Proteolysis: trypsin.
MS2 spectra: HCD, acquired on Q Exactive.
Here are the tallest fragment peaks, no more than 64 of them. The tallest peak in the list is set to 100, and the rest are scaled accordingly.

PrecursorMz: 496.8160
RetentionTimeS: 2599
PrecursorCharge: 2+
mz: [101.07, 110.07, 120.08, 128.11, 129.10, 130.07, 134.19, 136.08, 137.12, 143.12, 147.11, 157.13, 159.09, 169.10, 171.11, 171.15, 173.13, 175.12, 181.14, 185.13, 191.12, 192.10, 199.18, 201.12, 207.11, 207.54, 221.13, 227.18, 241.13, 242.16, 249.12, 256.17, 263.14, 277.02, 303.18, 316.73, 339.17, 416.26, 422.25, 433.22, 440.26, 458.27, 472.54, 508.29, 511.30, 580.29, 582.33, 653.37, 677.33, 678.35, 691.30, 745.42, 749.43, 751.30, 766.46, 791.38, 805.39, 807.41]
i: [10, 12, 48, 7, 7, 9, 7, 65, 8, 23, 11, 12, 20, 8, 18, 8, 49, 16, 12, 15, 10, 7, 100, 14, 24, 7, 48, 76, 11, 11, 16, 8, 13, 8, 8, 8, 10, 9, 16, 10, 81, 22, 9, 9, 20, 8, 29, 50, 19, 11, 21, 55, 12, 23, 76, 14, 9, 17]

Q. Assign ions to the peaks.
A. [(137.12, "y1-H2O"), (199.18, "a2"), (227.18, "b2"), (242.16, "y2"), (256.17, "int. LAA"), (422.25, "y4-H2O"), (440.26, "y4"), (511.30, "y5"), (582.33, "y6"), (653.37, "y7"), (749.43, "y8-NH3"), (766.46, "y8")]

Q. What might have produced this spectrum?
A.
* ILLAAAPTSK[Label:13C(6)15N(2)] | 99%

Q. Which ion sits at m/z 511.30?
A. Ion: y5. m/z: 511.30. Corresponds to the last 5 residues (APTSK), charge 1+.

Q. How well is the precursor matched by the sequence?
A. Using the theoretical m/z of 496.8151, one obtains an error of +1.7 ppm.

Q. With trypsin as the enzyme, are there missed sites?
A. No missed sites.

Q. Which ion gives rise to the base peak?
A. m/z 199.18, ion a2, the first 2 residues (IL), charge 1+, minus CO.